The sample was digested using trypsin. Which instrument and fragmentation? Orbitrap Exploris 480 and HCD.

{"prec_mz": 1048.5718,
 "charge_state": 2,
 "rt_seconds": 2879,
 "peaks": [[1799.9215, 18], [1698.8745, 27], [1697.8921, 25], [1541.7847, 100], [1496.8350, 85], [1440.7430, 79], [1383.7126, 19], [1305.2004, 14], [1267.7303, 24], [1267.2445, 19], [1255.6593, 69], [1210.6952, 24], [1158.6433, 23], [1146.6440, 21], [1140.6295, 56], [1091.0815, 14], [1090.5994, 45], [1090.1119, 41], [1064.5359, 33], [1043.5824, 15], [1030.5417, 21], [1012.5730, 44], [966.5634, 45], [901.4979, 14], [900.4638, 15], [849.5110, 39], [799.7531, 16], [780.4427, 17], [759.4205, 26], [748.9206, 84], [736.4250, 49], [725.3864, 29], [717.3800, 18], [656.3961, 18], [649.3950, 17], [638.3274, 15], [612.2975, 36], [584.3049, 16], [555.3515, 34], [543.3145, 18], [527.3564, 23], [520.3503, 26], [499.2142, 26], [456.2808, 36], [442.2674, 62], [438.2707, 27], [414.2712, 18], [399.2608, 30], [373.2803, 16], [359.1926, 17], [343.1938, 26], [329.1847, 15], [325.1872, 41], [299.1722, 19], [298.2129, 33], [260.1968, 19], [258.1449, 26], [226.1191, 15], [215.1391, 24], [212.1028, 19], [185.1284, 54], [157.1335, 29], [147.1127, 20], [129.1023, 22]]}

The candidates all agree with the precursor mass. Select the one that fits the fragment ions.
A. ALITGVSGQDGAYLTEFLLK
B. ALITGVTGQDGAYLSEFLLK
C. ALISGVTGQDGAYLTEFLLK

B

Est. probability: 99%
Ions assigned: 1541.7847 y14 | 1440.7430 y13 | 1255.6593 y11 | 1140.6295 y10 | 185.1284 b2 | 736.4250 y6 | 1012.5730 y8 | 849.5110 y7 | 456.2808 b5 | 555.3515 b6 | 298.2129 b3 | 399.2608 b4 | 157.1335 a2 | 438.2707 b5-H2O | 520.3503 y4 | 258.1449 internal TGV | 1697.8921 y16 | 215.1391 internal IT | 527.3564 a6 | 129.1023 y1-H2O | 147.1127 y1 | 260.1968 y2 | 1383.7126 y12 | 656.3961 b7 | 359.1926 internal TGVT | 649.3950 y5 | 373.2803 y3